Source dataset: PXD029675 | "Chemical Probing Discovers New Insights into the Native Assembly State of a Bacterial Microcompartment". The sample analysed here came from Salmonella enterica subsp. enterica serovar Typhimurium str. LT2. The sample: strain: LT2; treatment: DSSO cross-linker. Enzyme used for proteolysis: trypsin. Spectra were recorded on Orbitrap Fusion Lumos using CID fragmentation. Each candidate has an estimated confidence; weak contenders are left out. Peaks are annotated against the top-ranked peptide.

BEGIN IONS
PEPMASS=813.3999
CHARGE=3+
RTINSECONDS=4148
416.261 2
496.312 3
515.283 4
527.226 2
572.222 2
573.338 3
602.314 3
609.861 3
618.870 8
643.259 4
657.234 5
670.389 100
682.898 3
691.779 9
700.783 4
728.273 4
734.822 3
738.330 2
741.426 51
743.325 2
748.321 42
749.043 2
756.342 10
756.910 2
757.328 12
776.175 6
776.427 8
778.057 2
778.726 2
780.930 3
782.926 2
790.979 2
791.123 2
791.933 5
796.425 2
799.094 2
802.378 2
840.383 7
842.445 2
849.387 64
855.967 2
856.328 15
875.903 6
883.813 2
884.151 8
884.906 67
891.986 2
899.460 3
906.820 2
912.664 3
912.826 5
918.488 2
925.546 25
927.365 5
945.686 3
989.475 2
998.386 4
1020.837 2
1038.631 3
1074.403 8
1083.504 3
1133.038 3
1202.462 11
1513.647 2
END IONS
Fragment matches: 496.312 is internal PTLLA, 573.338 is y5, 609.861 is y12-H2O 2+, 618.870 is y12 2+, 657.234 is b5, 670.389 is y6, 682.898 is y13 2+, 728.273 is b6, 741.426 is y7, 782.926 is y15-H2O 2+, 791.933 is y15 2+, 855.967 is y16 2+, 856.328 is b7, 925.546 is y9, 927.365 is b8, 1038.631 is y10, 1074.403 is b9, 1202.462 is b10, 1513.647 is b13
Best hit: FGYC[Carbamidomethyl]EAQAM[Oxidation]QPTLLAAPGEIVR - 0.99
PTMs: carbamidomethylation on C4 and oxidation on M9 | Elemental formula: C107H168N28O33S2 | Monoisotopic mass: 2437.1770 Da | Precursor error: +0.4 ppm | Backbone bonds with an ion: 11 of 21 | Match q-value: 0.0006 | Observed mass: 2437.178 Da | Residues the ladder does not order: F1-E5, P11-T12, L14-A15, G18-R22